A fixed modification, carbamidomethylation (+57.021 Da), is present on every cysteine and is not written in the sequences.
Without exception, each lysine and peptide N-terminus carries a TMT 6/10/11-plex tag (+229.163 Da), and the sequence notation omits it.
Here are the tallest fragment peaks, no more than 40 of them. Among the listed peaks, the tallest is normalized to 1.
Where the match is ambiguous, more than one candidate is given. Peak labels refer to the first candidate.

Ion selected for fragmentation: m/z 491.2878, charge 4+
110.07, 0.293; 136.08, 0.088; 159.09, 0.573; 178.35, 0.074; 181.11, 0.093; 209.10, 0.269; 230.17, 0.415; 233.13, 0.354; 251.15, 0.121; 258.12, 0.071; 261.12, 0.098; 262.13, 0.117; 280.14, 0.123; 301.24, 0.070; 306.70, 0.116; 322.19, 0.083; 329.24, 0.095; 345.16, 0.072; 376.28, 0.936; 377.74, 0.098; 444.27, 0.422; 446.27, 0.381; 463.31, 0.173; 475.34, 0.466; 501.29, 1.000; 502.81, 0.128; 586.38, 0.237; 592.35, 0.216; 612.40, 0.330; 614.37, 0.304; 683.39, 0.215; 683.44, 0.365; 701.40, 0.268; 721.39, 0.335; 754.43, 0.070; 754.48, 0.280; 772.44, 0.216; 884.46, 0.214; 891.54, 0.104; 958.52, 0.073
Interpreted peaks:
110.07: immonium H
159.09: immonium W
181.11: int(HA-CO)
209.10: int(HA)
230.17: tag ion
251.15: int(IH)
258.12: int(AW)
280.14: int(HAA)
301.24: a1
306.70: y3²⁺
322.19: int(IHA)
329.24: b1
345.16: int(SAW)
376.28: y1
377.74: y5²⁺
444.27: b2
446.27: y6²⁺
475.34: y2
501.29: b3
502.81: y7²⁺
586.38: a4
612.40: y3
614.37: b4
683.39: b5-H2O
683.44: y4
701.40: b5
754.43: b6-H2O
754.48: y5
772.44: b6
891.54: y6
958.52: b7
Assignment: VDGISAWIHAAHVK
Assignment confidence: 99%
Also possible: none
Mods: only the fixed ones | Chemical formula: C85[13C]8H146N22[15N]2O22 | Precursor mass error: -1.6 ppm | Explained intensity: 83% | Bond coverage: 13 of 13 | Measured neutral mass: 1961.122 Da

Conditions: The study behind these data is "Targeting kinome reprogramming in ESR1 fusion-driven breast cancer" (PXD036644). The study covers Homo sapiens and Mus musculus. Recorded for this sample: material: patient-derived xenograft tumor; clinical group: ER-positive breast cancer; fraction: 04. The protease used was trypsin. The instrument in this experiment was LTQ Orbitrap; ions were fragmented by HCD.